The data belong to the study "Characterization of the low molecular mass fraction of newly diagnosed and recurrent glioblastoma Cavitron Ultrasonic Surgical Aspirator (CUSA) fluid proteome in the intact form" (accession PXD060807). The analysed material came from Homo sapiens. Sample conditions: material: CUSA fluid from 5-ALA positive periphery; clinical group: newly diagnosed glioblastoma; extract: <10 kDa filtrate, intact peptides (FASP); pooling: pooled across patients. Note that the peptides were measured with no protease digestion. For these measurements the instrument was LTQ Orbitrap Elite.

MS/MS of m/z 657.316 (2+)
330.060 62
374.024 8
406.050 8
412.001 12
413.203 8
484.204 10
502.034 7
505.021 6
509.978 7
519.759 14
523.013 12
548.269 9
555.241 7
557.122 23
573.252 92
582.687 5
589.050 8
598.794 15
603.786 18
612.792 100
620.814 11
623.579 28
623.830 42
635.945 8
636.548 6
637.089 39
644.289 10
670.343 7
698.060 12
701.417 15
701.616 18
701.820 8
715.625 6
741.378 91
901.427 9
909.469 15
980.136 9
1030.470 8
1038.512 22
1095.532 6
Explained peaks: 573.252 [y6]; 644.289 [y7 +A]; 901.427 [y9 +KE]; 1030.470 [y10 +E]; 413.203 [b4]; 670.343 [b6 +KE]; 741.378 [b7 +A]; 909.469 [b9 +PA]; 1038.512 [b10 +E]; 519.759 [b10++]; 1095.532 [b11 +G]; 548.269 [b11++]; 612.792 [b12++ +E]; 555.241 [y6-H2O]; 603.786 [b12-H2O++]; 484.204 [internal PAEGE]
Candidate: SPVEKEAPAEGEA
Assignment confidence: confident
Mods: none
Formula: C55H88N14O23
Intensity explained: 53%
Cleavages seen: 8 of 12
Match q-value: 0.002
Source protein: Myristoylated alanine-rich C-kinase substrate (MARCKS, P29966)
Location: 101-113
Organism: Homo sapiens
Measured neutral mass: 1312.617 Da